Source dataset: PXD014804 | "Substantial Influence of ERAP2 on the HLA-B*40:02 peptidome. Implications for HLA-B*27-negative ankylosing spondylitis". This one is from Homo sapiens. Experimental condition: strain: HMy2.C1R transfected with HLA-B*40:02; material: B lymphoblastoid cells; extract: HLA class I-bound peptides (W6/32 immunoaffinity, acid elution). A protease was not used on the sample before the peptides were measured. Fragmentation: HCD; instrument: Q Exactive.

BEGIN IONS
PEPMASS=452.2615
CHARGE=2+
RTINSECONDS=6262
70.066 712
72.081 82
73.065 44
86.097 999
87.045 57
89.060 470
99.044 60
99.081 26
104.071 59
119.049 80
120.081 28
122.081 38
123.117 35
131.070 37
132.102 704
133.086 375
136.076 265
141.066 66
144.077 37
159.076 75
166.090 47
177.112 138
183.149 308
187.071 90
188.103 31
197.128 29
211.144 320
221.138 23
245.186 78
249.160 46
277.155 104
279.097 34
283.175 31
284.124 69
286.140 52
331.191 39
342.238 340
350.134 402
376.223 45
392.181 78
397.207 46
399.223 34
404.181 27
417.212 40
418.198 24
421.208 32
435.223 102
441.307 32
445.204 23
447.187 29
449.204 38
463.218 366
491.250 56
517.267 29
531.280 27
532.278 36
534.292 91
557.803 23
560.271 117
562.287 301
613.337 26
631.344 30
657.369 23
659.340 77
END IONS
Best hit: ADYLVPIL (0.99)
Mass error: -3.2 ppm; Bonds covered: 6 of 7; Measured neutral mass: 902.508 Da; Order not fixed by the main ion series: A1-D2
Marked peaks:
70.066: immonium P
72.081: immonium V
86.097: immonium L/I
132.102: y1
136.076: immonium Y
159.076: a2
183.149: PI-CO internal
187.071: b2
197.128: VP internal
211.144: PI internal
245.186: y2
249.160: YL-CO internal
277.155: YL internal
279.097: DY internal
342.238: y3
350.134: b3
376.223: YLV internal
392.181: DYL internal
435.223: a4
441.307: y4
445.204: b4-H2O
463.218: b4
491.250: DYLV internal
534.292: a5
562.287: b5
631.344: a6
659.340: b6